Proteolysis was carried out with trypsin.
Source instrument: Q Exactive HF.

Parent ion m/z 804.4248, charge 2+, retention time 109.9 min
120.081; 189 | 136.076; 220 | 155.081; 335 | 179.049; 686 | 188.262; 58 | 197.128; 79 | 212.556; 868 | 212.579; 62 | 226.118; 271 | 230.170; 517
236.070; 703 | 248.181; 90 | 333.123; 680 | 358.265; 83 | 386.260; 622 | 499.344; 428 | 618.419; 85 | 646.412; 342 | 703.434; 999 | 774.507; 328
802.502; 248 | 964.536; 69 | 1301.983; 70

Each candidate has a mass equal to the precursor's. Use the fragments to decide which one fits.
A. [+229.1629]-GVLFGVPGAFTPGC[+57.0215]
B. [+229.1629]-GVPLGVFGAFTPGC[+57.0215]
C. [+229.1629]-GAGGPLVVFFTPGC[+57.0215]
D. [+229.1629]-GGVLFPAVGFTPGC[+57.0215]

Answer: A
How many b and y ions does each candidate match? 8 for A, 4 for B, 3 for C and 4 for D.

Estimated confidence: 0.99
Identified fragments: 120.081 immonium F, 155.081 internal-PG, 179.049 y1, 197.128 internal-VP, 226.118 internal-PGA, 230.170 whole tag, 236.070 y2, 333.123 y3, 358.265 a2, 386.260 b2, 499.344 b3, 618.419 a4, 646.412 b4, 703.434 b5, 774.507 a6, 802.502 b6